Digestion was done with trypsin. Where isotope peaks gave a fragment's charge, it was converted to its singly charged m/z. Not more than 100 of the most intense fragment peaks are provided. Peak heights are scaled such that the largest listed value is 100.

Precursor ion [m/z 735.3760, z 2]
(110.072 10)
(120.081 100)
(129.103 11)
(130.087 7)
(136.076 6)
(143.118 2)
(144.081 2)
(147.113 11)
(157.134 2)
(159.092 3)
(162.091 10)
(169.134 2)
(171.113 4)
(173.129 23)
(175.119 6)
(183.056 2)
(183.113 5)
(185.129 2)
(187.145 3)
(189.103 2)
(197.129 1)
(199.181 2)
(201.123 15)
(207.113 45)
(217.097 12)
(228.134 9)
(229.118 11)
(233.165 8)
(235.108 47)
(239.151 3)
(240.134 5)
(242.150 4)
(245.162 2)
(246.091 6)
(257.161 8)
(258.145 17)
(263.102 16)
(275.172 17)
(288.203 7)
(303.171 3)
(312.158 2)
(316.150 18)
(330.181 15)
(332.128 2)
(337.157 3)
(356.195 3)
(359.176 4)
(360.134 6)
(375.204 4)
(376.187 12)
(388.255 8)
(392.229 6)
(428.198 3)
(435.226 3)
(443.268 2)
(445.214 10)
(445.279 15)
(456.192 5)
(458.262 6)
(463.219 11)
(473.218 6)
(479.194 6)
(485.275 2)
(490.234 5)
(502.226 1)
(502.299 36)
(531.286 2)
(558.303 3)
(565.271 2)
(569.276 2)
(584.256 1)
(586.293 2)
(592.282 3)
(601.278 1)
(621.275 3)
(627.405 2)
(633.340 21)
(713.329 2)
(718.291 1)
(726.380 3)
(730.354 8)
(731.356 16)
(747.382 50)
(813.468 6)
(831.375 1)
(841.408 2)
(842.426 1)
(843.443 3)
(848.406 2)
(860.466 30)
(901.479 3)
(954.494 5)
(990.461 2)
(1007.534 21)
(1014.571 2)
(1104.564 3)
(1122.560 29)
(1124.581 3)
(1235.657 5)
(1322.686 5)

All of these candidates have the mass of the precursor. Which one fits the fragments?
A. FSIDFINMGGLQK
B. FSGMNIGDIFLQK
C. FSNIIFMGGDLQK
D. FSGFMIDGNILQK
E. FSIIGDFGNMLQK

The answer is A. How many b and y ions does each candidate match? 14 for A, 6 for B, 6 for C, 6 for D and 8 for E.

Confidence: 0.99
Peak identities: 120.081 = immonium F | 129.103 = y1-18 | 130.087 = y1-17 | 143.118 = GL-28 internal | 147.113 = y1 | 171.113 = GL internal | 173.129 = SI-28 internal | 183.113 = SI-18 internal | 201.123 = SI internal | 207.113 = a2 | 217.097 = b2-18 | 228.134 = IN internal | 229.118 = ID internal | 235.108 = b2 | 242.150 = LQ internal | 246.091 = NM internal | 257.161 = y2-18 | 258.145 = y2-17 | 263.102 = DF internal | 275.172 = y2 | 316.150 = SID internal | 330.181 = b3-18 | 356.195 = GGLQ internal | 359.176 = INM internal | 360.134 = NMGG internal | 375.204 = FIN internal | 376.187 = IDF internal | 388.255 = y3 | 435.226 = a4 | 445.279 = y4 | 463.219 = b4 | 485.275 = y5-17 | 490.234 = DFIN internal | 502.299 = y5 | 592.282 = b5-18 | 633.340 = y6 | 730.354 = y7-17 | 747.382 = y7 | 843.443 = y8-17 | 860.466 = y8 | 1007.534 = y9 | 1122.560 = y10 | 1235.657 = y11 | 1322.686 = y12